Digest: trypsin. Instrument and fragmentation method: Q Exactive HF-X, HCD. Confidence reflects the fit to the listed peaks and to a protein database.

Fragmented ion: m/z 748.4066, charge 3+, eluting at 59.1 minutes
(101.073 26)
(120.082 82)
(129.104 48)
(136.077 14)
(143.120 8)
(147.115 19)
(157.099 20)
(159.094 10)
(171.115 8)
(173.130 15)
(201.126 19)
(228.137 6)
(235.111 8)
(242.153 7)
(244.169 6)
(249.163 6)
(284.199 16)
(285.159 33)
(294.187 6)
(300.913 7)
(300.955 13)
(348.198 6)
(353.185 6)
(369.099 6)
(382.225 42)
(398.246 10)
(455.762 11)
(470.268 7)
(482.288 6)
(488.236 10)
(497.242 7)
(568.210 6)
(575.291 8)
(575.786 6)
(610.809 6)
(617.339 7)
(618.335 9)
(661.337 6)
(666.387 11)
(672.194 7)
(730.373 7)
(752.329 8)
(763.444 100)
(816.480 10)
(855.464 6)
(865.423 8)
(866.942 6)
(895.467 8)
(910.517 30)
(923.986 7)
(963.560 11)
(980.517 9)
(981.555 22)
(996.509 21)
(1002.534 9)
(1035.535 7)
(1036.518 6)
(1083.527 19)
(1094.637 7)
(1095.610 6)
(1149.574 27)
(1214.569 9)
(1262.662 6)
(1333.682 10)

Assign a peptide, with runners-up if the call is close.
GVQLIN[Deamidated]HGEEALAFPGTTLFK 0.90

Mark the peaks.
{"763.444": "y7", "120.082": "imm(F)", "129.104": "a2", "382.225": "y7²⁺", "285.159": "b3", "910.517": "y8", "1149.574": "b11", "101.073": "imm(Q)", "981.555": "y9", "157.099": "b2", "147.115": "y1", "455.762": "y8²⁺", "666.387": "y6", "398.246": "b4", "1333.682": "b13", "575.291": "b11²⁺", "617.339": "int. PGTTLF", "242.153": "int. QL", "1094.637": "y10", "1035.535": "y19-NH3²⁺", "470.268": "int. QLIN[Deamidated]", "1262.662": "b12", "228.137": "int. VQ", "294.187": "y2", "866.942": "y16²⁺"}

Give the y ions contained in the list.
y1, y2, y6, y7, y8, y9, y10 and y16.

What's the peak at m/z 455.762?
The annotation at m/z 455.762 is y8²⁺, which stands for the last 8 residues (FPGTTLFK), charge 2+.

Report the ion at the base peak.
m/z: 763.444 | Ion: y7 | Description: the last 7 residues (PGTTLFK), charge 1+